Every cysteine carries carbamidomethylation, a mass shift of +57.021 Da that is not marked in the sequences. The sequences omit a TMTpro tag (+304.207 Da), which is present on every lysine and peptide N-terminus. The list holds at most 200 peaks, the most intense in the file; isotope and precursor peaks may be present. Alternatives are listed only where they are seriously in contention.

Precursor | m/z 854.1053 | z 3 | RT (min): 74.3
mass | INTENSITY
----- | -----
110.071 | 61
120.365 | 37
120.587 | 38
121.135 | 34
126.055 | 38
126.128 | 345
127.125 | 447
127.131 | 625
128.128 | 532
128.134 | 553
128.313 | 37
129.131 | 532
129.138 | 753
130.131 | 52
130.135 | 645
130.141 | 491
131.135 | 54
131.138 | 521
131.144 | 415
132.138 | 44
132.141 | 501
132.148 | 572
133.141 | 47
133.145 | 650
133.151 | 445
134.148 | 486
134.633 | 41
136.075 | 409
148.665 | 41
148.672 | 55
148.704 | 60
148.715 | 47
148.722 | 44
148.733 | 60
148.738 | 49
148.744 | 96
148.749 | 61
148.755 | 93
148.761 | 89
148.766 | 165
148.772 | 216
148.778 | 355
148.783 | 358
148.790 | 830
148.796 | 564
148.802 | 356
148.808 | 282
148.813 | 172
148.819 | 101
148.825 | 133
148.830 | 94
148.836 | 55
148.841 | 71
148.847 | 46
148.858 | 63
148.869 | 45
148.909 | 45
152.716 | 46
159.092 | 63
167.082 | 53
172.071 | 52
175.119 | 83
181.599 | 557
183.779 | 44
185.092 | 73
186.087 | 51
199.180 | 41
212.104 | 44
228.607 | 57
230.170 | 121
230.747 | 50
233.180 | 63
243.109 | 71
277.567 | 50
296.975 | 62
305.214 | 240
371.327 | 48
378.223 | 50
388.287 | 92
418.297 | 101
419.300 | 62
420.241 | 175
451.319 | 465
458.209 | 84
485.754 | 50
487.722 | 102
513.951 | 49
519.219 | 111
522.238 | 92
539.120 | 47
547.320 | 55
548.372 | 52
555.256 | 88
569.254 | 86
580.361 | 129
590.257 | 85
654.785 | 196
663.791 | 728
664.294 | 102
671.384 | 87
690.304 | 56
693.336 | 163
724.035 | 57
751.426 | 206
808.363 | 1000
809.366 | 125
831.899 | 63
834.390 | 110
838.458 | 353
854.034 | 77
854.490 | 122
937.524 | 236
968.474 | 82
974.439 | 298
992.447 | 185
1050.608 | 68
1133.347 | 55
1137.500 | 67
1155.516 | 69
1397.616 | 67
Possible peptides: {"DGTDDPSYNGALIVSGNEK": "confident"}
PTMs: only the fixed ones
Formula: C97[13C]14H176N24[15N]4O40
Monoisotopic mass: 2559.2950 Da
Precursor error: -0.4 ppm
Bond coverage: 12 of 18
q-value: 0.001
Protein's organism: Mus musculus
Neutral mass: 2559.294 Da
Residues the ladder does not order: G2-D4, P6-S7, N9-A11, G16-N17
Fragment ions: reporter 126.128 | reporter 127.125 | reporter 127.131 | reporter 128.128 | reporter 128.134 | reporter 129.131 | reporter 129.138 | reporter 130.131 | reporter 130.135 | reporter 130.141 | reporter 131.135 | reporter 131.138 | reporter 131.144 | reporter 132.138 | reporter 132.141 | reporter 132.148 | reporter 133.141 | reporter 133.145 | reporter 133.151 | reporter 134.148 | Imm-Y 136.075 | NGA internal 243.109 | cleaved tag 305.214 | b1+ 420.241 | y1+ 451.319 | PSYNG internal 519.219 | y2+ 580.361 | PSYNGA internal 590.257 | b4+ 693.336 | y4+ 751.426 | b5+ 808.363 | b5+ isotope 809.366 | y5+ 838.458 | y6+ 937.524 | b7-H2O+ 974.439 | b7+ 992.447 | y7+ 1050.608 | b8-H2O+ 1137.500 | b8+ 1155.516 | b11+ 1397.616

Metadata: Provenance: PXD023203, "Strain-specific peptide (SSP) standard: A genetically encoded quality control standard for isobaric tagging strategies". The sample was taken from Mus musculus. Enzyme: trypsin. Note that the data were acquired on Orbitrap Eclipse with HCD fragmentation.